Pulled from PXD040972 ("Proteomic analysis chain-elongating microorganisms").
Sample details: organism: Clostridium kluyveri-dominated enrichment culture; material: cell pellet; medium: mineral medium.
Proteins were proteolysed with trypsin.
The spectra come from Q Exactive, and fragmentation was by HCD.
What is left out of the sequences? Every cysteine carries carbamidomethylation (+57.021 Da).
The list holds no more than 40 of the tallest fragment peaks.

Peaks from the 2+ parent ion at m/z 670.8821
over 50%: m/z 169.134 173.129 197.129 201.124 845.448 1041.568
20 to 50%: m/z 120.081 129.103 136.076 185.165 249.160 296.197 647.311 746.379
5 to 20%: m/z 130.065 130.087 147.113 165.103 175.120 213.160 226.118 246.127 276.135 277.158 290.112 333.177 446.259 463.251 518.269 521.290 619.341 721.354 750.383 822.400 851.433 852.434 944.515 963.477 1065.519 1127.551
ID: SLVPVVVEQTNR - very strong, 99%
Mods: none
Chemical formula: C58H101N17O19
Precursor mass error: +2.7 ppm
Bonds covered: 8 of 11
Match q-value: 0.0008
Neutral mass: 1339.750 Da
Peaks accounted for:
VP-CO internal	169.134
a2	173.129
y1	175.120
LV-CO internal	185.165
VP internal	197.129
b2	201.124
LV internal	213.160
VPV internal	296.197
y4	518.269
y9^2	521.290
y5	647.311
y6	746.379
y7	845.448
y8	944.515
y9	1041.568